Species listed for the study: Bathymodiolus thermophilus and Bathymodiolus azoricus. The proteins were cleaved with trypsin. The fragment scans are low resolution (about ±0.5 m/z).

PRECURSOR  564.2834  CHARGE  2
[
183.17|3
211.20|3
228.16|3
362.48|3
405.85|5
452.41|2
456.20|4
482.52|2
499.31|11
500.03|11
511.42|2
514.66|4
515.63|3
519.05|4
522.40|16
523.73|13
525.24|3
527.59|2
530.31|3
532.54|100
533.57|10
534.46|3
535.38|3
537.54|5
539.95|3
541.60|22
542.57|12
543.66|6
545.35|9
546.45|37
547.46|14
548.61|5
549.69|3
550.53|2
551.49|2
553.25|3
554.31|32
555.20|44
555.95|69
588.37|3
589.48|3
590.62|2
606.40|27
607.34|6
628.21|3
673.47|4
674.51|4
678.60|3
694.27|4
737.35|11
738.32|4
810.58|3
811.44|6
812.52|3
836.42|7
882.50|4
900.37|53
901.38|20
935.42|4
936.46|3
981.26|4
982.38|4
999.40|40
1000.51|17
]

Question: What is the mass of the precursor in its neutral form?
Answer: Applying (m/z − 1.00728) × 2 yields 1126.552 Da.

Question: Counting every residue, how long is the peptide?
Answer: The peptide is 9 residues long.

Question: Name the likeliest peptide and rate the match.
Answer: KVYMPM[Oxidation]TNK
Assignment confidence: confident, 99%

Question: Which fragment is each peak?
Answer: 900.37 y7+; 555.20 p-H2O++; 999.40 y8+; 606.40 y5+; 901.38 y7+ isotope; 1000.51 y8+ isotope; 522.40 b4+; 737.35 y6+; 607.34 y5+ isotope; 882.50 y7-H2O+; 738.32 y6+ isotope; 588.37 y5-H2O+; 228.16 b2+; 211.20 b2-NH3+

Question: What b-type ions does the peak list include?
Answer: b2 and b4.

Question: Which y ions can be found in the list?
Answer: y5, y6, y7 and y8.